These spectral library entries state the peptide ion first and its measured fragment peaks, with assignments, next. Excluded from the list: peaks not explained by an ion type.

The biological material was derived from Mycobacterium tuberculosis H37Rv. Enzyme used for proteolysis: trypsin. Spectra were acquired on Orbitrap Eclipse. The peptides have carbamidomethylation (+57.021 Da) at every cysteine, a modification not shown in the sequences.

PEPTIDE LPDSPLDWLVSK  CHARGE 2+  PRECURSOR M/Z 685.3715
<peaks>
#1 628.832[100] (y11++)
#2 957.542[88] (y8)
#3 1159.601[68] (y10)
#4 1044.575[53] (y9)
#5 234.145[42] (y2)
#6 300.119[38] (int(PDS))
#7 1256.649[31] (y11)
#8 183.149[29] (a2)
#9 747.416[20] (y6)
#10 326.172[20] (b3)
#11 619.823[20] (y11-H2O++)
#12 333.215[19] (y3)
#13 211.144[17] (b2)
#14 129.102[16] (y1-H2O)
#15 513.785[16] (y9-H2O++)
#16 147.113[15] (y1)
#17 738.357[13] (b7)
#18 924.450[13] (b8)
#19 479.273[12] (y8++)
</peaks>
How sure: 0.99

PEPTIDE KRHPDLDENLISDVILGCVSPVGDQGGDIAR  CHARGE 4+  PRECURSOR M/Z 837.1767
<peaks>
#1 1084.539[100] (y11)
#2 873.463[82] (b15++)
#3 888.418[70] (y9)
#4 816.922[68] (b14++)
#5 542.773[56] (y11++)
#6 1171.572[51] (y12)
#7 930.507[42] (b16++ isotope)
#8 1039.033[35] (b18++ isotope)
#9 767.387[31] (b13++)
#10 588.311[25] (y6)
#11 1038.531[24] (b18++)
#12 958.516[24] (b17++)
#13 716.369[24] (y7)
#14 930.006[24] (b16++)
#15 586.289[21] (y12++)
#16 1131.582[21] (b20++)
#17 609.815[18] (b10++)
#18 987.485[18] (y10)
#19 1123.077[18] (b20-NH3++)
#20 831.396[16] (y8)
#21 666.357[14] (b11++)
#22 1088.066[14] (b19++)
#23 359.240[13] (y3)
#24 169.132[13] (int(PV-CO))
#25 1122.575[12] (b20-H2O++)
#26 864.954[8] (b15-NH3++)
#27 369.176[8] (int(PVGD))
#28 699.343[7] (y7-NH3)
#29 404.159[7] (int(GCVS))
#30 531.289[7] (y5)
#31 1270.636[7] (y13)
#32 553.275[7] (b9++)
#33 133.042[7] (Imm-C(cam))
#34 864.458[6] (b15-H2O++)
#35 246.155[5] (y2)
#36 175.118[5] (y1)
#37 808.410[5] (b14-NH3++)
#38 950.008[5] (b17-NH3++)
#39 544.947[5] (b14+++)
#40 347.136[5] (int(CVS))
#41 197.128[5] (int(PV))
#42 709.874[5] (b12++)
#43 1331.705[4] (b11)
#44 1067.526[4] (y11-H2O isotope)
#45 1066.527[4] (y11-H2O)
#46 601.307[4] (b10-NH3++)
</peaks>
How sure: 0.99

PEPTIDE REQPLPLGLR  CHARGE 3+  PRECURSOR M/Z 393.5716
<peaks>
#1 414.211[100] (b3)
#2 555.363[65] (y5)
#3 175.119[38] (y1)
#4 386.215[16] (a3)
#5 345.225[15] (y3)
#6 183.149[13] (int(PL-CO))
#7 458.311[12] (y4)
#8 268.167[11] (int(PLG))
#9 286.151[8] (b2)
#10 278.183[7] (y5++)
#11 158.092[6] (y1-NH3)
#12 207.608[6] (b3++)
#13 624.346[5] (b5)
#14 211.144[5] (int(PL))
#15 271.179[4] (y2-NH3)
</peaks>
How sure: 0.99

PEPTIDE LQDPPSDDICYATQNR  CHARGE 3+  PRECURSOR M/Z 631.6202
<peaks>
#1 589.307[100] (y5)
#2 752.369[98] (y6)
#3 912.398[87] (y7)
#4 868.371[61] (b8)
#5 518.268[55] (y4)
#6 136.075[55] (Imm-Y)
#7 175.119[52] (y1)
#8 981.457[43] (b9)
#9 133.043[22] (Imm-C(cam))
#10 768.844[19] (y13++)
#11 357.178[19] (b3)
#12 760.332[15] (y13-NH3++)
#13 500.256[15] (y4-H2O)
#14 242.151[15] (b2)
#15 417.220[14] (y3)
</peaks>
How sure: 0.99